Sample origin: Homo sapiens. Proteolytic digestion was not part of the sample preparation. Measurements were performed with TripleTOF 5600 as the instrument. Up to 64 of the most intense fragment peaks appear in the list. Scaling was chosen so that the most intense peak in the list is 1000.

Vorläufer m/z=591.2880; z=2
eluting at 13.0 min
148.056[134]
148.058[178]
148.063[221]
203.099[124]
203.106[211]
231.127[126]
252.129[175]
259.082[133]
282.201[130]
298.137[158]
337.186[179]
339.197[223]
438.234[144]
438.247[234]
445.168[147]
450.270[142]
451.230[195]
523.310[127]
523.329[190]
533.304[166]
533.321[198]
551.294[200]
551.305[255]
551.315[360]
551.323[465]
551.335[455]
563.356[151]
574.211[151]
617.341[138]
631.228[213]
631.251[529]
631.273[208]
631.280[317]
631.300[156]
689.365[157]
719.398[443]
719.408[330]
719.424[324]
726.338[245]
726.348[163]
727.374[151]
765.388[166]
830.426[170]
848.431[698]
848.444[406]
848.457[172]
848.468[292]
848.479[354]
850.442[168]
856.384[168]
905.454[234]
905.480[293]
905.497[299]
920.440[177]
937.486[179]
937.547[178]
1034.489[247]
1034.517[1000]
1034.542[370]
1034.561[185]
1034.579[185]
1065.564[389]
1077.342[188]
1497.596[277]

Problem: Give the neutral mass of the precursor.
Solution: Applying (m/z − 1.00728) × 2 yields 1180.561 Da.

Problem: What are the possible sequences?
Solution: {"LPAPATPAEGEE": "high, 98%"}

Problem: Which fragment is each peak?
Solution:
  148.058 y1
  298.137 internal PAE
  337.186 internal PAPA
  438.234 internal PAPAT
  445.168 y4-H2O
  450.270 b5
  523.329 a6
  533.304 b6-H2O
  551.315 b6
  631.251 y6
  719.408 b8
  830.426 b9-H2O
  848.457 b9
  905.480 b10
  1034.517 b11

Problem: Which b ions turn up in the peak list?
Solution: b5, b6, b8, b9, b10 and b11.

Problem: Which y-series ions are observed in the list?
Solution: y1 and y6.

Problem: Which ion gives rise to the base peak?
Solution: m/z: 1034.517 | Ion: b11 | Description: the first 11 residues (LPAPATPAEGE), charge 1+